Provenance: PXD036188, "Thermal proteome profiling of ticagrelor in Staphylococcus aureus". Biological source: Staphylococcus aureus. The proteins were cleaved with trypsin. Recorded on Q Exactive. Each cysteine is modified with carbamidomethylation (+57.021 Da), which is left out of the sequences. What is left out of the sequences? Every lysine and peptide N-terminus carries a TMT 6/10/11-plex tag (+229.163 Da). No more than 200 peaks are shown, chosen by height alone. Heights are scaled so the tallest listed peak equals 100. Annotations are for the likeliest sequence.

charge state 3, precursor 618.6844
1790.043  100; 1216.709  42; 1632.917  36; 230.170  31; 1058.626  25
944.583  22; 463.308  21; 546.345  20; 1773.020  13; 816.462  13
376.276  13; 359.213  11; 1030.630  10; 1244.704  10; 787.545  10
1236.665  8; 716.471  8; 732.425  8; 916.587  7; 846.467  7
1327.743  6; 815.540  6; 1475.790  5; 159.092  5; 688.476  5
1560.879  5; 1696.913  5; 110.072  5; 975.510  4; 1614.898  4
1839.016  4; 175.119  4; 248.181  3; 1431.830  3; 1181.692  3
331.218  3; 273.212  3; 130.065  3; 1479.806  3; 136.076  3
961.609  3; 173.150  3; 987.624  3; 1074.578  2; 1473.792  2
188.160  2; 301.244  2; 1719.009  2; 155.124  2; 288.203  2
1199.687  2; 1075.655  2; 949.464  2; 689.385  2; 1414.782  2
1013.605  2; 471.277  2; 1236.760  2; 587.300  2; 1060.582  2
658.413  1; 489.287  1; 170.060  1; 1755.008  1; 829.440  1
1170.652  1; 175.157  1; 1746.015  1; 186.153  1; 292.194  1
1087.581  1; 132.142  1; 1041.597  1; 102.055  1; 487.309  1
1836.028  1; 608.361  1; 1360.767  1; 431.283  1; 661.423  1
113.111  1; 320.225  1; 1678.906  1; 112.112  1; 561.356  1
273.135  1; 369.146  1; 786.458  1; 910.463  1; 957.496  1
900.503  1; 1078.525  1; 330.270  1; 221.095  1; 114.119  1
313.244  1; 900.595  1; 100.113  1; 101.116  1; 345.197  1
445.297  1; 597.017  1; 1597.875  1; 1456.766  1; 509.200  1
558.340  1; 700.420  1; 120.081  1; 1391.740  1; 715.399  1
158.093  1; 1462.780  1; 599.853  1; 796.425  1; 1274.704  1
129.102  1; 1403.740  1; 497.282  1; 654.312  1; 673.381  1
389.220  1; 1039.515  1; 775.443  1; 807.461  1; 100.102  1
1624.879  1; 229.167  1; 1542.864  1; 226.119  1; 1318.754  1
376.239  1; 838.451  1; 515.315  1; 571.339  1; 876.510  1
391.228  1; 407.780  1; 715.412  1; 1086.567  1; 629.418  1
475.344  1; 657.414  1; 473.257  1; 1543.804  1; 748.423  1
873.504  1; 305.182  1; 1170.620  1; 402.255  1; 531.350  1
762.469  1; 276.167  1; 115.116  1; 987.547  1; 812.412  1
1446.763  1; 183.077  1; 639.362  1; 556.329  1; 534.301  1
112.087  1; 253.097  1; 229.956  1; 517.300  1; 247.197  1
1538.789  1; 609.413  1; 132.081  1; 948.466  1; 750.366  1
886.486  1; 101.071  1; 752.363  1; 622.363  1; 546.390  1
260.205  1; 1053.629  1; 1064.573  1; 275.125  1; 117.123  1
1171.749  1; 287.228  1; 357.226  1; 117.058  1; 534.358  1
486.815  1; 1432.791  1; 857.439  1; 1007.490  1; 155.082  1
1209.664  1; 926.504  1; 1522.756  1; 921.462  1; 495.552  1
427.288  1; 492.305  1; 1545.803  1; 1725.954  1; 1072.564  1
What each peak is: y(1) +K at 376.276, y(2) +S at 463.308, y(4) +WM[Oxidation] at 796.425, y(5) +N at 910.463, y(6) +E at 1039.515, y(8)++ +KV at 748.423, b(1) +E at 359.213, b(2) +K at 716.471, b(3) +V at 815.540, b(4) +E at 944.583, b(5) +N at 1058.626, b(6) +W at 1244.704, b(7) +M[Oxidation] at 1391.740, y(2)-H2O at 445.297, y(3)-CH4SO at 546.345, y(4)-CH4SO at 732.425, y(5)-CH4SO at 846.467, y(6)-CH4SO at 975.510, y(7)-CH4SO at 1074.578, y(8)-CH4SO at 1431.830, b(5)-NH3 at 1041.597, b(7)-CH4SO at 1327.743, b(8)-CH4SO at 1414.782, a(1) at 331.218, a(2) at 688.476, a(3) at 787.545, a(4) at 916.587, a(5) at 1030.630, a(6) at 1216.709, int. KVEN at 700.420, immonium E at 102.055, immonium W at 159.092, tag ion at 230.170
Peptide matches:
#1 EKVENWM[Oxidation]SK | very strong
Precursor error: -0.6 ppm; Share of listed intensity explained: 46%; Backbone bonds with an ion: 8 of 8; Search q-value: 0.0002; Taxon: Staphylococcus aureus; Observed mass: 1853.031 Da; Order taken from the database: none